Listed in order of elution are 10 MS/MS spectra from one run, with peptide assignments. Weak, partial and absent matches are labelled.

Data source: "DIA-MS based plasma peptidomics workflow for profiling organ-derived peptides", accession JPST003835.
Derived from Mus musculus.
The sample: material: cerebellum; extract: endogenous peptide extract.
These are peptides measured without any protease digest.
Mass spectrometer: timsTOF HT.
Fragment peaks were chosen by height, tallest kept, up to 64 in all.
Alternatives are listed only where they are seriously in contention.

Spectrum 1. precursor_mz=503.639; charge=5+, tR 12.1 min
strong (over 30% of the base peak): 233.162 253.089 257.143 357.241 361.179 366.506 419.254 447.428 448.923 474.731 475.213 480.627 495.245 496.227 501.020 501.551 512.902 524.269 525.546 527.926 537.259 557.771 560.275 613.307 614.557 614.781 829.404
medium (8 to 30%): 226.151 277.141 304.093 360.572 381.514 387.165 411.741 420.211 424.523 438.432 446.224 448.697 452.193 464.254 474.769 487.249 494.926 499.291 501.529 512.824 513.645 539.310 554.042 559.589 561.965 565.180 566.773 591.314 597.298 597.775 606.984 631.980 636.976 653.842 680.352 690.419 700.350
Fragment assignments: [(613.307, "y5+"), (524.269, "y9++"), (420.211, "y11+++"), (253.089, "b2+")]
Possible identities: {"DHFQYSRQGHPNSYALSRHDV": "60%"}

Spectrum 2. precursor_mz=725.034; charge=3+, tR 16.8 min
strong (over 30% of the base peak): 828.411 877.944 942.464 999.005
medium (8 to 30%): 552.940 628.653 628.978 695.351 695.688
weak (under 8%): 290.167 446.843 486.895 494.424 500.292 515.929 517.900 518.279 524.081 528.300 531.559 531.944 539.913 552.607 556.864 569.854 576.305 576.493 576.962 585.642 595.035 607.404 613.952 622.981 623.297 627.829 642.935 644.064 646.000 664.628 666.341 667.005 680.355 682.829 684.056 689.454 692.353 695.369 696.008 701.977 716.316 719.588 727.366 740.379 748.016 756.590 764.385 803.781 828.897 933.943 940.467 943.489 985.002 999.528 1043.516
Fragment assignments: [(290.167, "y3+"), (518.279, "y5+"), (627.829, "b11++"), (692.353, "b12++"), (764.385, "b14++"), (828.411, "b15++"), (877.944, "b16++"), (942.464, "b17++"), (999.005, "b18++"), (727.366, "b13-NH3++"), (933.943, "b17-NH3++")]
Possible identities: {"TAGVQRIREQDESGQVEISA": "90%"}
Protein's organism: Mus musculus

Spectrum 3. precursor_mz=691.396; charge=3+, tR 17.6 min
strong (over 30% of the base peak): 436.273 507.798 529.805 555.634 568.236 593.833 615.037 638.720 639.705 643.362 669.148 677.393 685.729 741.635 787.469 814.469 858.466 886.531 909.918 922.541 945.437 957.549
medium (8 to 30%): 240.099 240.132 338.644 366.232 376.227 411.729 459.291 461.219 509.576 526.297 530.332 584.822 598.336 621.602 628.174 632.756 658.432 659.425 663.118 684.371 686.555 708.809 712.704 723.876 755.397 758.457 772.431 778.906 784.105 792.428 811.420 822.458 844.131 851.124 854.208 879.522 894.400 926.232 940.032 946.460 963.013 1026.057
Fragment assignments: [(530.332, "y4+"), (658.432, "y5+"), (787.469, "y6+"), (886.531, "y7+"), (507.798, "y8++"), (814.469, "y13++"), (957.549, "y16++"), (529.805, "b10++"), (593.833, "b11++"), (643.362, "b12++"), (677.393, "y11-NH3++"), (684.371, "b7-H2O+"), (584.822, "b11-H2O++"), (685.729, "p-NH3+++")]
Possible identities: {"SAASKEKKLDQVEKELLR": "90%"}
Protein's organism: Mus musculus

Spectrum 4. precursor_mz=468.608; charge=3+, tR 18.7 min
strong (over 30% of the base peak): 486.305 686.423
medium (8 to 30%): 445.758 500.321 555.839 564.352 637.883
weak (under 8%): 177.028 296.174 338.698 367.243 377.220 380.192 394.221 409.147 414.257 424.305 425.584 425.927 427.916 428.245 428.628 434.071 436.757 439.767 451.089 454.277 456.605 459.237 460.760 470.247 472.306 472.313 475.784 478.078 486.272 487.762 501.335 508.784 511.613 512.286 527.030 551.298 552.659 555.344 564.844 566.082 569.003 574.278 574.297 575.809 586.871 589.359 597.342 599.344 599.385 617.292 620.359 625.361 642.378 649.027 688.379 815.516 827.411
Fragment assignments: [(486.305, "y4+"), (599.385, "y5+"), (686.423, "y6+"), (500.321, "y9++"), (564.352, "y10++"), (637.883, "y11++"), (555.344, "y10-H2O++"), (555.839, "y10-NH3++"), (367.243, "internal IPR"), (454.277, "internal SIPR")]
Possible identities: {"(ac)-SFQGKKSIPRIT": "99%"}
Protein's organism: Mus musculus

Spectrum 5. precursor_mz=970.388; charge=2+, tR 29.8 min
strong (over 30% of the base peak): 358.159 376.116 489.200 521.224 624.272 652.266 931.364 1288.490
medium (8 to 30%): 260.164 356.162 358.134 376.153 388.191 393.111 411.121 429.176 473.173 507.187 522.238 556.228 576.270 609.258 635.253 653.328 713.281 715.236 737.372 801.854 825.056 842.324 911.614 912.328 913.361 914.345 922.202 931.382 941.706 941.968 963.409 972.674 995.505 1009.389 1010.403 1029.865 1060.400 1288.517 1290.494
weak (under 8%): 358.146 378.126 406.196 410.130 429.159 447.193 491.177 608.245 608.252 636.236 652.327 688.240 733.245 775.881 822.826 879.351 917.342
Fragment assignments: [(376.153, "y4+"), (931.364, "y9+"), (1060.400, "y10+"), (1288.490, "y12+"), (376.116, "b3+"), (489.200, "b4+"), (652.266, "b5+"), (1009.389, "b8+"), (358.134, "y4-H2O+"), (429.176, "y5-H2O+"), (688.240, "y7-NH3+"), (913.361, "y9-H2O+"), (914.345, "y9-NH3+"), (624.272, "a5+"), (358.159, "internal DEL"), (406.196, "internal ELY"), (521.224, "internal DELY"), (713.281, "internal PMEPEE")]
Possible identities: {"MDELYPMEPEEEANGGE": "90%"}
Protein's organism: Mus musculus

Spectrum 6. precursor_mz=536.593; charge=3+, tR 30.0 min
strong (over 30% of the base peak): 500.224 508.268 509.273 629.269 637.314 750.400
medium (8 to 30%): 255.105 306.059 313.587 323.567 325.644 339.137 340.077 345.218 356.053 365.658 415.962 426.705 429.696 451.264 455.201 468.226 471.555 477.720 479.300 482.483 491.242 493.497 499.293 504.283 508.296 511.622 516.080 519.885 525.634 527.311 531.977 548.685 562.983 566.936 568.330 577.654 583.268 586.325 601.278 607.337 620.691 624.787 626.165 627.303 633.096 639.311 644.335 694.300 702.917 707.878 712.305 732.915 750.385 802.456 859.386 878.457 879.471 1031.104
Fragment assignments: [(508.268, "y3+"), (637.314, "y4+"), (750.400, "y5+"), (878.457, "y6+"), (500.224, "b4+"), (629.269, "b5+"), (365.658, "b6++"), (429.696, "b7++"), (491.242, "y3-NH3+"), (712.305, "b6-H2O+"), (477.720, "b8-NH3++"), (601.278, "a5+")]
Possible identities: {"HTFNETQIEWFR": "99%"}
Protein's organism: Mus musculus

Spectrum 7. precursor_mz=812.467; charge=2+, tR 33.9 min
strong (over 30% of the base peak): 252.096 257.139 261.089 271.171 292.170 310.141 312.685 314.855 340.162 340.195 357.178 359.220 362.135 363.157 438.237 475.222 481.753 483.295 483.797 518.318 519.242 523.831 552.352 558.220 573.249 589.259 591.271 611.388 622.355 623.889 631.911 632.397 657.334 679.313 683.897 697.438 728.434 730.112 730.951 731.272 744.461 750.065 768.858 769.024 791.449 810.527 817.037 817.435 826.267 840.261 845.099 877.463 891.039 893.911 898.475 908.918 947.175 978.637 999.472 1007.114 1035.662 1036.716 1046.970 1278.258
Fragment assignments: [(810.527, "y7+"), (1035.662, "y9+"), (631.911, "y11++"), (362.135, "b3+"), (475.222, "b4+"), (589.259, "b5+"), (271.171, "y2-NH3+")]
Possible identities: {"TMEINPKVPVNLLR": "90%"}
Protein's organism: Mus musculus

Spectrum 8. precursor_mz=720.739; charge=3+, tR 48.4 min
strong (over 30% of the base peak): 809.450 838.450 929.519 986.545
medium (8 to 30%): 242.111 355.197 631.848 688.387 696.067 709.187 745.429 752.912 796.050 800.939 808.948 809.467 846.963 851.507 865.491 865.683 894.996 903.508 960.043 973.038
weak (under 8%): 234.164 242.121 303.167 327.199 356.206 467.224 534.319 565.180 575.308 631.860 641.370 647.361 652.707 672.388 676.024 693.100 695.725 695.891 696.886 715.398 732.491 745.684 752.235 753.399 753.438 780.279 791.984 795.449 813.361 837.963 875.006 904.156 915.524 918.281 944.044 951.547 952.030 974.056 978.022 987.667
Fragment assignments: [(303.167, "y3+"), (846.963, "y14++"), (903.508, "y15++"), (960.043, "y16++"), (242.111, "b2+"), (355.197, "b3+"), (808.948, "b13++"), (865.491, "b14++"), (929.519, "b15++"), (986.545, "b16++"), (837.963, "y14-H2O++"), (838.450, "y14-NH3++"), (894.996, "y15-NH3++"), (978.022, "b16-NH3++"), (327.199, "a3+"), (809.450, "b13++ M+1")]
Possible identities: {"(ac)-AQILPIRFQEHLQLQNLG": "90%"}

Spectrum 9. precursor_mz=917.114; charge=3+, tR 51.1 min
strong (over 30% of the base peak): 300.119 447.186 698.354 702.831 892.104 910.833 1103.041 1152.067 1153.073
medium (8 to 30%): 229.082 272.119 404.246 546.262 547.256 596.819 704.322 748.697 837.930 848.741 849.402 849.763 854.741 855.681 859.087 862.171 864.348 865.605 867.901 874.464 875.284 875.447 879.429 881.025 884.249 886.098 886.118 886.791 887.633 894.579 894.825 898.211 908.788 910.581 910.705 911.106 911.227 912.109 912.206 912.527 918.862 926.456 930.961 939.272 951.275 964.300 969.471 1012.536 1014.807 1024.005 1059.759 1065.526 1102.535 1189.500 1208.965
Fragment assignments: [(404.246, "y4+"), (698.354, "y6+"), (1189.500, "y10+"), (702.831, "y12++"), (1102.535, "y19++"), (1152.067, "y20++"), (879.429, "y23+++"), (229.082, "b2+"), (300.119, "b3+"), (447.186, "b4+"), (546.262, "b5+"), (704.322, "b7+"), (837.930, "b15++"), (1065.526, "y18-NH3++"), (272.119, "a3+"), (911.106, "p-H2O+++"), (1103.041, "y19++ M+1")]
Possible identities: {"(ac)-ADAFVGTWKLVDSKNFDDYMKSLG": "90%"}
Protein's organism: Mus musculus

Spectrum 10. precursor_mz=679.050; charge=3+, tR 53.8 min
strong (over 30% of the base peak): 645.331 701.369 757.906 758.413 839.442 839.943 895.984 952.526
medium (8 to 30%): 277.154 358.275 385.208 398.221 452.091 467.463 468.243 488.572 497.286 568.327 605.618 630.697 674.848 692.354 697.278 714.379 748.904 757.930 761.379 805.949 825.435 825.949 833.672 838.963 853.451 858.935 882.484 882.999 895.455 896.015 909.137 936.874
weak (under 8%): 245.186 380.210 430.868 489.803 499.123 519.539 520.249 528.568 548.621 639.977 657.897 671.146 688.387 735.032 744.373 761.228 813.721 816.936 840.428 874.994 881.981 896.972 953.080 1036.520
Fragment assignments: [(245.186, "y2+"), (358.275, "y3+"), (398.221, "b3+"), (497.286, "b4+"), (385.208, "b7++"), (701.369, "b13++"), (757.906, "b14++"), (839.442, "b15++"), (895.984, "b16++"), (952.526, "b17++"), (380.210, "b3-H2O+"), (692.354, "b13-H2O++"), (748.904, "b14-H2O++"), (520.249, "internal PGEVH"), (758.413, "b14++ M+1"), (839.943, "b15++ M+1")]
Possible identities: {"HLFVGSQPGEVHILYLLL": "90%"}
Protein's organism: Mus musculus